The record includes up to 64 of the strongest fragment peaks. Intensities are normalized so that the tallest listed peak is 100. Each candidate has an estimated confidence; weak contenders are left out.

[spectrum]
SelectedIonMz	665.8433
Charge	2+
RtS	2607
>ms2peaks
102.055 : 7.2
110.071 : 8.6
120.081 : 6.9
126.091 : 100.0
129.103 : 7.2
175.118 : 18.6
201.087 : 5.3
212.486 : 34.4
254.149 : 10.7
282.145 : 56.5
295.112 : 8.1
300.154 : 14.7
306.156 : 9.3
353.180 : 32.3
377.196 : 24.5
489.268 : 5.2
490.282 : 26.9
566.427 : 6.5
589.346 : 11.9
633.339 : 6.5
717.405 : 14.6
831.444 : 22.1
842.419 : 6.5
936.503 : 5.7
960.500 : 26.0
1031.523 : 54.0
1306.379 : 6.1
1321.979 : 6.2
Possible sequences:
* EK(+42.01)AENQVLAMR | very high
Modifications: acetylation on K2; Formula: C55H95N17O19S; Calculated mass: 1329.6711 Da; Mass error: +0.7 ppm; Cleavages seen: 9 of 10; Protein match: B-cell receptor-associated protein 31 (BCAP31, P51572); Residues: 203-213; Precursor neutral mass: 1329.672 Da; Residues whose order the peaks leave open: E1-K2
Annotated peaks: 175.118 [y1] | 306.156 [y2] | 377.196 [y3] | 490.282 [y4] | 589.346 [y5] | 717.405 [y6] | 831.444 [y7] | 960.500 [y8] | 1031.523 [y9] | 300.154 [b2] | 282.145 [b2-H2O] | 353.180 [b3-H2O] | 102.055 [a1] | 201.087 [int. AE] | 126.091 [imm. K(ac)-NH3]

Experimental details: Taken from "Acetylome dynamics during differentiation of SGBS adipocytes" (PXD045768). The sample was sourced from Homo sapiens. The sample: strain: SGBS; material: differentiating adipocytes (cells); treatment: adipogenic differentiation; extract: acetyl-lysine immunoaffinity enriched peptides. The proteins underwent trypsin digestion. Recorded on Q Exactive HF.